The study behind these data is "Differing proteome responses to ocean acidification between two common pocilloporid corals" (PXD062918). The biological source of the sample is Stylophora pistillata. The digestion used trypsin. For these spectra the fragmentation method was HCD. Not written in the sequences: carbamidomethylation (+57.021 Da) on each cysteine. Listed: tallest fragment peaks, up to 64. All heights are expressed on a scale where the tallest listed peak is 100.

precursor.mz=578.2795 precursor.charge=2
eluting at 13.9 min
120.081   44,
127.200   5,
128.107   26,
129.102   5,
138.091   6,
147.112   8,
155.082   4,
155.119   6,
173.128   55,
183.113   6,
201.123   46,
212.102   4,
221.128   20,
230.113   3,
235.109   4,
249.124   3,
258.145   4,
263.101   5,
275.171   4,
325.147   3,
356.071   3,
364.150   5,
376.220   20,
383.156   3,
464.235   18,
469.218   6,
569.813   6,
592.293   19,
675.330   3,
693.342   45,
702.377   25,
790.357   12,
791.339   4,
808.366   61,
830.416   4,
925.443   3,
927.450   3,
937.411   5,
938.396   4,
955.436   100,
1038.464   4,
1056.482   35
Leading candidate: VTFDTSETQK
Estimated probability: 0.99
Modified residues: none; Chemical formula: C49H78N12O20; Monoisotopic mass: 1154.5455 Da; Error: -0.9 ppm; Intensity explained: 81%; Bond coverage: 8 of 9; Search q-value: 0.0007; Species: Stylophora pistillata; Residues the ladder does not order: S6-E7
Ion assignments:
120.081,F immonium
129.102,y1-H2O
147.112,y1
173.128,a2
183.113,b2-H2O
201.123,b2
212.102,internal-TQ-H2O
221.128,internal-TF-CO
230.113,internal-TQ
235.109,internal-FD-CO
249.124,internal-TF
258.145,y2-NH3
263.101,internal-FD
275.171,y2
364.150,internal-TFD
376.220,y3
469.218,y8-H2O^2
592.293,y5
675.330,y6-H2O
693.342,y6
790.357,y7-H2O
791.339,y7-NH3
808.366,y7
955.436,y8
1038.464,y9-H2O
1056.482,y9